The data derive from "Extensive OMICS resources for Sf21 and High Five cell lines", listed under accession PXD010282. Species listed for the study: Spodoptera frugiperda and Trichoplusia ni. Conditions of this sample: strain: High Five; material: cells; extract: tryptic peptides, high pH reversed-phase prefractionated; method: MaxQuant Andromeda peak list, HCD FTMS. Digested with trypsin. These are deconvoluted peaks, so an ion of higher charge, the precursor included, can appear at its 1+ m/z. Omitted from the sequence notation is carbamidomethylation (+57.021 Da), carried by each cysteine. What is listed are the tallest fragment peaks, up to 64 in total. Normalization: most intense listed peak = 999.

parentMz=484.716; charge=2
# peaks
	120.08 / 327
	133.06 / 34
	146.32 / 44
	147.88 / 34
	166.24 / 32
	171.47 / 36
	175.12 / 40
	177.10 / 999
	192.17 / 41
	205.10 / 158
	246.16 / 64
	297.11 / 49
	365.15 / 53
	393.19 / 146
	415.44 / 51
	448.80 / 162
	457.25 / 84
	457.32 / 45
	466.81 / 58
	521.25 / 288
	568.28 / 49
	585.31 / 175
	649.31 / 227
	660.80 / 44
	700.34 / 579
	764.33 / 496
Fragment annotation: y1 at 175.12 | y2 at 246.16 | y3 at 393.19 | y4 at 521.25 | y5 at 649.31 | y6 at 764.33 | b2 at 205.10 | y4-CH4SO at 457.25 | y5-CH4SO at 585.31 | y6-CH4SO at 700.34 | a2 at 177.10 | F immonium at 120.08
Proposed peptide: GFDQQM[Oxidation]AR - 99%
PTMs: oxidation on M6
Formula: C39H61N13O14S
Backbone bonds with an ion: 6 of 7
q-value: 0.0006
Measured neutral mass: 967.417 Da
Residues the ladder does not order: G1-F2